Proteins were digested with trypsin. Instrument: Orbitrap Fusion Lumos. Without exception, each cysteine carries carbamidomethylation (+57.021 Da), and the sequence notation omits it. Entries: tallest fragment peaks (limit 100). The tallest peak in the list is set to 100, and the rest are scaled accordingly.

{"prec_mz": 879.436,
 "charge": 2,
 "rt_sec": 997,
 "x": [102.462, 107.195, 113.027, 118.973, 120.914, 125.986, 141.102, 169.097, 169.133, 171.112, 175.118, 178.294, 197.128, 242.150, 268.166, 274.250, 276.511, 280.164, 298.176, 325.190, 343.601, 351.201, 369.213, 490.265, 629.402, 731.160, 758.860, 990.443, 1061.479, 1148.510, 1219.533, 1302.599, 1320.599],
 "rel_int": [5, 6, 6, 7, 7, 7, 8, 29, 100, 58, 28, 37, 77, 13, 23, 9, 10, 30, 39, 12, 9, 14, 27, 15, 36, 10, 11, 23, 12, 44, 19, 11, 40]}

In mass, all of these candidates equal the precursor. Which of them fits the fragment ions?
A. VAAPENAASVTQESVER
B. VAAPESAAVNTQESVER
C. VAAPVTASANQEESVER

The answer is VAAPVTASANQEESVER, option C.

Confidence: secure
Peak identities: 171.112 b2 | 175.118 y1 | 242.150 b3 | 268.166 internal-APV | 280.164 internal-PVT-18 | 298.176 internal-PVT | 369.213 internal-APVT | 490.265 y4 | 758.860 y14(2+) | 990.443 y8 | 1061.479 y9 | 1148.510 y10 | 1302.599 y12-18 | 1320.599 y12